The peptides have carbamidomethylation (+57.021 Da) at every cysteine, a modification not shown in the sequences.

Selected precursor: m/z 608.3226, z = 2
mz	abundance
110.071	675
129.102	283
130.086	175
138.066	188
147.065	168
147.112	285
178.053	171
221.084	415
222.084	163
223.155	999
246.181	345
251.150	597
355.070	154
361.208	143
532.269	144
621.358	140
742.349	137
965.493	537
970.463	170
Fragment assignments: y1 +K (147.112); y2 +V (246.181); y3 +D (361.208); y5 +FL (621.358); y9 (965.493); b2 +HI (251.150); b7 (742.349); b9 +LD (970.463); y1-H2O (129.102); y1-NH3 (130.086); a2 (223.155); immonium H (110.071)
Candidate: HIASADFLDVK - 99%
Modified residues: none | Monoisotopic mass: 1214.6295 Da | Cleavages seen: 6 of 10 | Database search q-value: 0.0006 | Residues whose order the peaks leave open: H1-I2, A3-D6

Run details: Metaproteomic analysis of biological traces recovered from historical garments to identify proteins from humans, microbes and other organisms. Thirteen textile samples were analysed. The protein sample was treated with trypsin for digestion. MS/MS acquired on Orbitrap Astral.